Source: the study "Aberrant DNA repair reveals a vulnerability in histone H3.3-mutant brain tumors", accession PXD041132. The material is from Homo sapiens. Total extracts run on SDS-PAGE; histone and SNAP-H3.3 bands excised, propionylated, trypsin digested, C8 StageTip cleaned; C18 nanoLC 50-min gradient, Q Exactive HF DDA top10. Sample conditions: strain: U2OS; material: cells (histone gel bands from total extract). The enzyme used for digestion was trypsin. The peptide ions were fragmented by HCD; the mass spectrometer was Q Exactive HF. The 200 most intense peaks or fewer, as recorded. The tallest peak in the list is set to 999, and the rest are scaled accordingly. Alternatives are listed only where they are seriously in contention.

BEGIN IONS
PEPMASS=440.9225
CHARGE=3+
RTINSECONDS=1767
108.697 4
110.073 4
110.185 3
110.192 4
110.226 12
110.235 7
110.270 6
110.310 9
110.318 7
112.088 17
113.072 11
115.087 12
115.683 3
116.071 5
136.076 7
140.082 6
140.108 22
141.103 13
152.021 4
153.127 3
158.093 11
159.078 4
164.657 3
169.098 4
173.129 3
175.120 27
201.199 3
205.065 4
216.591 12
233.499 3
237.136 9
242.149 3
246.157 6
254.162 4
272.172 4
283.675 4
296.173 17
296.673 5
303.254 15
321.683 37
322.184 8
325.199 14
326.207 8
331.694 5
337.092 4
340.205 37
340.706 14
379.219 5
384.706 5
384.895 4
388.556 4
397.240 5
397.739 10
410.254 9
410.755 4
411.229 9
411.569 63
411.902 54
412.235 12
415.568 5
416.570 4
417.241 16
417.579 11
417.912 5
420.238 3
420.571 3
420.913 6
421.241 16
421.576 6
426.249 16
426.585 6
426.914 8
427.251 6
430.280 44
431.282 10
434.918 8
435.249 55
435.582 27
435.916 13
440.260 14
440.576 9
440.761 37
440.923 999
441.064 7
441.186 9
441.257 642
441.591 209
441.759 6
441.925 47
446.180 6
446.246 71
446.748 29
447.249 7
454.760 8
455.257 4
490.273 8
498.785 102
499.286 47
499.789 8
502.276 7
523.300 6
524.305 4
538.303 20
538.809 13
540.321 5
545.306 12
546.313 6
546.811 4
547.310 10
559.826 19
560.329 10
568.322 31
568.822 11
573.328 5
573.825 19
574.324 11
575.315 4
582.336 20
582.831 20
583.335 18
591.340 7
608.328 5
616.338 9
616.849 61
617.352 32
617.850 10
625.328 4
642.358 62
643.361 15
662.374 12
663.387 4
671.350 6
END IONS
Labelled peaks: 175.120: y1 | 246.157: y2 | 430.280: y3 | 545.306: y4 | 642.358: y5 | 321.683: y5^2 | 498.785: y8^2 | 384.895: y9^3 | 417.241: y10^3 | 169.098: b2 | 325.199: b3 | 523.300: b5 | 340.205: b6^2 | 446.246: b8^2 | 538.303: b9^2 | 573.825: b10^2 | 158.093: y1-NH3 | 625.328: y5-NH3 | 490.273: y8-NH3^2 | 568.322: y9-NH3^2 | 616.849: y10-NH3^2 | 662.374: b6-NH3 | 331.694: b6-NH3^2 | 141.103: a2 | 434.918: p-H2O^3 | 435.249: p-NH3^3 | 440.923: p^3 | 254.162: PR internal | 112.088: immonium R-NH3 | 322.184: y5^2 13C | 340.706: b6^2 13C | 417.579: y10^3 13C | 417.912: y10^3 13C2 | 431.282: y3 13C | 435.582: p-NH3^3 13C | 435.916: p-NH3^3 13C2 | 441.257: p^3 13C | 441.591: p^3 13C2 | 441.925: p^3 13C3 | 446.748: b8^2 13C | 447.249: b8^2 13C2 | 499.286: y8^2 13C | 499.789: y8^2 13C2 | 524.305: b5 13C | 538.809: b9^2 13C | 546.313: y4 13C | 568.822: y9-NH3^2 13C | 574.324: b10^2 13C | 617.352: y10-NH3^2 13C | 617.850: y10-NH3^2 13C2 | 643.361: y5 13C
Putative peptide: APRPTRPDK(+56.03)AR, probable
Modifications: propionylation on K9
Chemical formula: C56H97N21O16
Theoretical neutral mass: 1319.7422 Da
Matched intensity: 79%
Bond coverage: 9 of 10
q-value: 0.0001
Protein match: Large ribosomal subunit protein eL15 (RPL15, P61313)
Protein positions: 39-49
Residues whose order the peaks leave open: P4-T5